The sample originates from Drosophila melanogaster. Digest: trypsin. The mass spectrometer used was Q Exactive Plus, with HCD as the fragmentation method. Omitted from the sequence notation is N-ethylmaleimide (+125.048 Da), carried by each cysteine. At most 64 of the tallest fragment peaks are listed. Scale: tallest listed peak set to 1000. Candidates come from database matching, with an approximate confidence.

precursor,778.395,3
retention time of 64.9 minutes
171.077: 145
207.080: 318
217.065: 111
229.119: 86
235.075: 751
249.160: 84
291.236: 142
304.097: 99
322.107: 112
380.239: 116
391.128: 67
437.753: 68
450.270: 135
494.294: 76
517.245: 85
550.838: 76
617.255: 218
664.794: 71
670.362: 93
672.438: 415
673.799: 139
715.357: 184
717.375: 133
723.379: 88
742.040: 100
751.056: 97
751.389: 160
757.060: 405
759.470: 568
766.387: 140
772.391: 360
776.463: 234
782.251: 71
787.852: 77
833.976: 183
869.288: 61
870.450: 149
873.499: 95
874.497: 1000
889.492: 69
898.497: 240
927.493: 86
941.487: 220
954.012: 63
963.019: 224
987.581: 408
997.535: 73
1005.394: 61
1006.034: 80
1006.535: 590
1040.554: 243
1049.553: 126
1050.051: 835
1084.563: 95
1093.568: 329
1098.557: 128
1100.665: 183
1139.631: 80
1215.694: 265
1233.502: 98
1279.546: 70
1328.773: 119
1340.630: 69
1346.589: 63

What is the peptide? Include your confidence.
{"M(ox)SSSEEDSK(+8)IDLLDSPANVK(+8)K(+8)": "99%"}

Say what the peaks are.
874.497 -> y_8, 1050.051 -> y_19^2, 235.075 -> b_2, 1006.535 -> y_18^2, 759.470 -> y_7, 672.438 -> y_6, 987.581 -> y_9, 757.060 -> p-CH4SO^3, 772.391 -> p-H2O^3, 1093.568 -> y_20^2, 207.080 -> a_2, 1215.694 -> y_11, 898.497 -> y_16^2, 776.463 -> y_14^2, 963.019 -> y_17^2, 617.255 -> b_11^2, 833.976 -> y_15^2, 1100.665 -> y_10, 171.077 -> b_2-CH4SO, 291.236 -> y_2, 673.799 -> b_12^2, 1328.773 -> y_12, 380.239 -> y_7^2, 322.107 -> b_3, 217.065 -> b_2-H2O, 304.097 -> b_3-H2O, 1233.502 -> b_11, 1084.563 -> y_20-H2O^2, 229.119 -> internal ID, 787.852 -> b_14^2, 494.294 -> y_9^2, 550.838 -> y_10^2, 997.535 -> y_18-H2O^2, 664.794 -> b_12-H2O^2, 782.251 -> b_7, 889.492 -> y_16-H2O^2, 437.753 -> y_8^2, 391.128 -> b_4-H2O, 954.012 -> y_17-H2O^2, 1346.589 -> b_12, 869.288 -> b_8, 1005.394 -> b_9

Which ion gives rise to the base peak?
m/z 874.497 represents y_8, namely the last 8 residues (DSPANVKK), charge 1+.

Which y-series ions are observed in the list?
y2, y6, y7, y8, y9, y10, y11, y12, y14, y15, y16, y17, y18, y19 and y20.

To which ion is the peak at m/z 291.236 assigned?
The ion at m/z 291.236 is y_2, corresponding to the last 2 residues (KK), charge 1+.

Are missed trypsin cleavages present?
None were missed.